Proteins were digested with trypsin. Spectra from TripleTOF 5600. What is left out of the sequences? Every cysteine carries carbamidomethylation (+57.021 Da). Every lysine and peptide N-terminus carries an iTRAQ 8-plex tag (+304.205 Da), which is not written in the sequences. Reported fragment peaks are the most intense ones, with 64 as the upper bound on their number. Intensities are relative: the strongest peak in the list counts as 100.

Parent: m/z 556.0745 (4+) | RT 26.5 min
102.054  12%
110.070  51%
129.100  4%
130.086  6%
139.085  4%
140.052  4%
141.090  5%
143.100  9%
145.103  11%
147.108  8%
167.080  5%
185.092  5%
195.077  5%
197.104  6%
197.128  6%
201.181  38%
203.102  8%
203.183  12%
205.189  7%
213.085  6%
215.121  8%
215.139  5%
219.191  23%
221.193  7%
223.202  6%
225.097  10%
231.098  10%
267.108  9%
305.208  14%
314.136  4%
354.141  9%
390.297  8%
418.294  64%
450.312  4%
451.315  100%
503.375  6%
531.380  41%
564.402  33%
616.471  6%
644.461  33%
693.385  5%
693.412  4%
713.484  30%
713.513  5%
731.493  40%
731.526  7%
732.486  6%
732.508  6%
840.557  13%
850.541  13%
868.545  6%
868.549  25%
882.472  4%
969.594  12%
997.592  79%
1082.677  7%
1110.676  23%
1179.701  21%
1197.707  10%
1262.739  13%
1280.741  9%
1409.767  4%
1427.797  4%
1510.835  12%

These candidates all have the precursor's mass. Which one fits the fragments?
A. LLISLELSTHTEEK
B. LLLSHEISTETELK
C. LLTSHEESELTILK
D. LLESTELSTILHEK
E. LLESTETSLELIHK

B, which is LLLSHEISTETELK. Matching the b and y ions to the spectrum gives 5 for A, 11 for B, 4 for C, 3 for D and 3 for E.

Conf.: 99%
Fragment matches: {"imm(E)": 102.054, "imm(H)": 110.070, "int SH-CO": 197.104, "int TE-CO": 203.102, "int TE-H2O": 213.085, "int SH": 225.097, "int TE": 231.098, "int HE": 267.108, "cleaved tag": 305.208, "int SHE": 354.141, "a1": 390.297, "b1": 418.294, "y1": 451.315, "b2": 531.380, "y2": 564.402, "a3": 616.471, "b3": 644.461, "b4-H2O": 713.484, "b4": 731.493, "a5": 840.557, "b5-H2O": 850.541, "b5": 868.549, "a6": 969.594, "b6": 997.592, "a7": 1082.677, "b7": 1110.676, "b8-H2O": 1179.701, "b8": 1197.707, "b9-H2O": 1280.741, "b10": 1427.797, "b11-H2O": 1510.835}